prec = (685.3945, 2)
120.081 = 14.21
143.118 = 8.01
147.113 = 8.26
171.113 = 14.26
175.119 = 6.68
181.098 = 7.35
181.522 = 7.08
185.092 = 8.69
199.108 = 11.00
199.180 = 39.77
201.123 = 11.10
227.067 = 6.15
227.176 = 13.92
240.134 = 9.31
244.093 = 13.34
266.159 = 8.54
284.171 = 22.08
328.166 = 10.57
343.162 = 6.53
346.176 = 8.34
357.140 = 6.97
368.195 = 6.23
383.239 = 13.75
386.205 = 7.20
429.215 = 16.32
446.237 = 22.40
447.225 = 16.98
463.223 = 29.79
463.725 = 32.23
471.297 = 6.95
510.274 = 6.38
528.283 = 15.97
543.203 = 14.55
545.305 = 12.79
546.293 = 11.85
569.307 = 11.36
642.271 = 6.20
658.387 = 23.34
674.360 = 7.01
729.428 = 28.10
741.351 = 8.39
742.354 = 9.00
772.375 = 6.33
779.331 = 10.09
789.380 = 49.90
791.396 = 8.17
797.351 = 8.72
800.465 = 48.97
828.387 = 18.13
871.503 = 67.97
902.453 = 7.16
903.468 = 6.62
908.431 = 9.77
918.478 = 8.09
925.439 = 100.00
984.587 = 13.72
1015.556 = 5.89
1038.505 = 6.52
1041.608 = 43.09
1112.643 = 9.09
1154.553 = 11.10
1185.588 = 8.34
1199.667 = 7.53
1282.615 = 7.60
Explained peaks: 143.12 is a2; 171.11 is b2; 175.12 is y1; 240.13 is b3-H2O; 368.20 is b5-H2O; 386.21 is b5; 429.22 is y4-NH3; 446.24 is y4; 528.28 is y5-NH3; 545.31 is y5; 658.39 is y6; 729.43 is y7; 800.47 is y8; 871.50 is y9; 984.59 is y10; 1041.61 is y11; 1112.64 is y12; 1199.67 is y13
Possible identities:
1. GLSAGLAAALVSPSR, probability 99%
Elemental formula: C59H104N18O19; Calculated mass: 1368.7725 Da; Precursor mass error: +1.4 ppm; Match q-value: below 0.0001; Measured neutral mass: 1368.774 Da
Likely interfering peptide: ILPTFTVQDIPSGDADVHK [z=3] - 147.11 is y1; 227.18 is b2; 284.17 is y2; 383.24 is y3; 569.31 is y5; 741.35 is y7; 828.39 is y8; 925.44 is y9

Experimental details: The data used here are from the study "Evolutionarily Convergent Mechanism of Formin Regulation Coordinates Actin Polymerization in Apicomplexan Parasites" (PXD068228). The analysed material came from Toxoplasma gondii ME49. Experimental condition: strain: ME49; extract: in-gel tryptic digest. The proteins were cleaved with trypsin. Source instrument: Orbitrap Eclipse.